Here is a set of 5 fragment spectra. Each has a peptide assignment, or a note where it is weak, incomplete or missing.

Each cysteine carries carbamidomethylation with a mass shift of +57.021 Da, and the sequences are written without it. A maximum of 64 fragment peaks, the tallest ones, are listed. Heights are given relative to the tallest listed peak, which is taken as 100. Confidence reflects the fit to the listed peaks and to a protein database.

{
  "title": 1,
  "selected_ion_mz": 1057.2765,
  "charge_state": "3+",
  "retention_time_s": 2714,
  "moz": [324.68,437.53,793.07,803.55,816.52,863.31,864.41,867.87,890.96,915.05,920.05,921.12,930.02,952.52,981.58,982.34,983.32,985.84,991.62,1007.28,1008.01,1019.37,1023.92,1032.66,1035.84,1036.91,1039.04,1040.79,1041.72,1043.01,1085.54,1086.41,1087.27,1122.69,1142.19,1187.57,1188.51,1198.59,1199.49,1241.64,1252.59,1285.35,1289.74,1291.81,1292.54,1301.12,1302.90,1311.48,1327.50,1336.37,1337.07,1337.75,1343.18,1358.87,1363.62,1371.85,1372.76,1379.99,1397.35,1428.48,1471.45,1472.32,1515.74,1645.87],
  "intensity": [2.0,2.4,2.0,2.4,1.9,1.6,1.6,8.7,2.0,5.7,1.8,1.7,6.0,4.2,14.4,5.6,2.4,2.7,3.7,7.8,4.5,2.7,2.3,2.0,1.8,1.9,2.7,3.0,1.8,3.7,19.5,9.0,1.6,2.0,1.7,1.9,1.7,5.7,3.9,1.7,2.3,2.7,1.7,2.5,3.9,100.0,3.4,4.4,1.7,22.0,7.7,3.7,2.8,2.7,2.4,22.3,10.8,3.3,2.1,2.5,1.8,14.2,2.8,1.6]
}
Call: IISIAAPESQLEKTYNVIIPGKSLVELSR selected as M+1 90%
Elemental formula: C143H242N36O44 | Bonds covered: 10 of 28 | Order not fixed by the main ion series: P7-E12, K13-I18, P20-K22, S23-R29
Interpreted peaks:
y7+	803.55
y23+++	867.87
y27+++	981.58
b18++	985.84
y28+++	1019.37
y10+	1085.54
y10+ isotope	1086.41
y11+	1198.59
y11+ isotope	1199.49
b12+	1252.59
y23-H2O++	1291.81
y23++	1301.12
y24++	1336.37
b13-NH3+	1363.62
y25++	1371.85
y26++	1428.48

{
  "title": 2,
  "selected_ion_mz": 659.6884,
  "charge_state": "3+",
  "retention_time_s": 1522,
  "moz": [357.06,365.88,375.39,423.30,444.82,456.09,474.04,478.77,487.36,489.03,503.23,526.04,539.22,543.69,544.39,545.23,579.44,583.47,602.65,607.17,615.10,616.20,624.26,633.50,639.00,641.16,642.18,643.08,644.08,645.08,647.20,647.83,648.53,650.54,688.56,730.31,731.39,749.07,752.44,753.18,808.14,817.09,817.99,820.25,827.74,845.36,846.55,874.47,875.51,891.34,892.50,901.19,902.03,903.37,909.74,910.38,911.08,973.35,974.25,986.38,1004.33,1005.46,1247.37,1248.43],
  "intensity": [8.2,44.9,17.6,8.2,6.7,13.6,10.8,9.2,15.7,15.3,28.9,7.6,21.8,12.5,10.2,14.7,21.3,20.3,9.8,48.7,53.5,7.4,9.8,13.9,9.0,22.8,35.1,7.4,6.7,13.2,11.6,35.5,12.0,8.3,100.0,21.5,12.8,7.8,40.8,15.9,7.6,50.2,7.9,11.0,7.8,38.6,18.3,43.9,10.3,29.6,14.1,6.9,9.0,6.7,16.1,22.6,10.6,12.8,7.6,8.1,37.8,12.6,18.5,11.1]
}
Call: GTADEKFAALQDAGVKTVR 99%
Elemental formula: C85H141N25O29 | Bonds covered: 11 of 18 | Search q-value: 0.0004 | Order not fixed by the main ion series: G1-T2, K6-A8, A13-V15, K16-V18
Interpreted peaks:
y7++	365.88
y8++	423.30
b5-H2O+	456.09
b5+	474.04
y9++	487.36
y4+	503.23
y10++	543.69
y11++	579.44
y16+++	583.47
y17+++	607.17
y12++ or b12-H2O++	615.10
b12++	624.26
y13++ or b14++	688.56
y7+	730.31
y7+ isotope	731.39
y14++	752.44
y15++	817.09
b8+	820.25
y8+	845.36
y8+ isotope	846.55
y16++	874.47
b9+	891.34
b9+ isotope	892.50
b18++	902.03
y17++	910.38
y9+	973.35
y9+ isotope	974.25
b10-H2O+	986.38
b10+	1004.33
b10+ isotope	1005.46
b12+	1247.37
b12+ isotope	1248.43

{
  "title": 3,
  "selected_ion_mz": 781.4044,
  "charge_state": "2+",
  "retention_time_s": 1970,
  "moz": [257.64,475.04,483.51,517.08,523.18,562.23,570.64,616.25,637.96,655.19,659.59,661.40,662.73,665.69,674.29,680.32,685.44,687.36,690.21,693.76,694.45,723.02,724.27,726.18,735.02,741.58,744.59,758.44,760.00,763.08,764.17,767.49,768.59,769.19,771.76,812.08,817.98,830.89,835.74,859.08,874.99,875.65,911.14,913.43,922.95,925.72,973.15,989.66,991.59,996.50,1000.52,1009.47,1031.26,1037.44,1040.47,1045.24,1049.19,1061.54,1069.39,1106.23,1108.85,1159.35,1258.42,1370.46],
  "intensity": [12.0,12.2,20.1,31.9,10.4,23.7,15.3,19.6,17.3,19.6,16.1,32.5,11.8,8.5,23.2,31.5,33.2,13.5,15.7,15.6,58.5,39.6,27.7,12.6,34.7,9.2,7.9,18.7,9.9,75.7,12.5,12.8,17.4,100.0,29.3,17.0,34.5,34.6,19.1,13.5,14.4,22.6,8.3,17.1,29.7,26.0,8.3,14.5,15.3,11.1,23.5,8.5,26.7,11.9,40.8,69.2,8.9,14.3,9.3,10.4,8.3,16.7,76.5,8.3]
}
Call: TIAGSARSMGLNVEGV 99%
Elemental formula: C64H112N20O23S | Bonds covered: 8 of 15 | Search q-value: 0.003 | Order not fixed by the main ion series: T1-I2, A3-A6, R7-S8, G10-L11, G15-V16
Interpreted peaks:
y5+	517.08
y14++	674.29
y7+	687.36
b14++	694.45
b8-H2O+	726.18
y8+	817.98
b11+	1045.24
y10+	1061.54
b12+	1159.35
b13+	1258.42
b14-NH3+	1370.46

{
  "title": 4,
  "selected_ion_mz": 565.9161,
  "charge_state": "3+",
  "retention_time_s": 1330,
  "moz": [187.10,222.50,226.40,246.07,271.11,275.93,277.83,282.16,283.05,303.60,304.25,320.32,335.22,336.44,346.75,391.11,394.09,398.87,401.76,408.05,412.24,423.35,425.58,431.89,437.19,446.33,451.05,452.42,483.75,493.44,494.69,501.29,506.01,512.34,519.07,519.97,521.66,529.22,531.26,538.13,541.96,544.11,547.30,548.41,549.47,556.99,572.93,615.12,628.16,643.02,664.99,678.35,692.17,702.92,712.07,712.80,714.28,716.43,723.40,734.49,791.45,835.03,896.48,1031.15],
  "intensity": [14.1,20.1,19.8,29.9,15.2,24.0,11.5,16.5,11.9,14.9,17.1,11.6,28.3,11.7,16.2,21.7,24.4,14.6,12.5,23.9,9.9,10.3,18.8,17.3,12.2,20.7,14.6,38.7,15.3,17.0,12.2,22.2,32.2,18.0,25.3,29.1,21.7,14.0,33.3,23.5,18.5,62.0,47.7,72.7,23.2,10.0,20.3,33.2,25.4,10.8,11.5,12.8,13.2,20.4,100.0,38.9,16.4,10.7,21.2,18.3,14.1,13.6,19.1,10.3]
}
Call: DCACGQTTVRDDAAR 65%; or something unlisted 35%
Interpreted peaks:
y2+	246.07
b2+	275.93
y7++	401.76
y8++	452.42
y5+	547.30
b6+	692.17

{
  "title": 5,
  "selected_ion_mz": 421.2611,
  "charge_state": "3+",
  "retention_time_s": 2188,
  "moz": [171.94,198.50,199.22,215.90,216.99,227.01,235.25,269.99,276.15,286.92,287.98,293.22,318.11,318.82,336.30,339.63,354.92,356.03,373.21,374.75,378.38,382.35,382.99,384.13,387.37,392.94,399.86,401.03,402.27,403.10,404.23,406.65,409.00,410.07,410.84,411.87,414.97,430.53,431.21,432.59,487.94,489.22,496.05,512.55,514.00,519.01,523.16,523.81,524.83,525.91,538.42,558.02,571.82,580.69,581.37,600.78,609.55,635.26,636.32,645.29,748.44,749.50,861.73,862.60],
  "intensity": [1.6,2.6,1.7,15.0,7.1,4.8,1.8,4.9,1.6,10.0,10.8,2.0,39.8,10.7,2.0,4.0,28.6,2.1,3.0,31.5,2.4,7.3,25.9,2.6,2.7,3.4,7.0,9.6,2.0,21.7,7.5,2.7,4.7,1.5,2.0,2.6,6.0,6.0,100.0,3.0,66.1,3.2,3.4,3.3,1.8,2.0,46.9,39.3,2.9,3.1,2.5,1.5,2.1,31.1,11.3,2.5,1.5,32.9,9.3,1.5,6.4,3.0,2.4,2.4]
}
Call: no peptide assigned

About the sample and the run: Protein digestion was performed with trypsin. Instrument and fragmentation method: LTQ Orbitrap, CID. Fragments were measured at unit resolution, so match them within 0.5 m/z.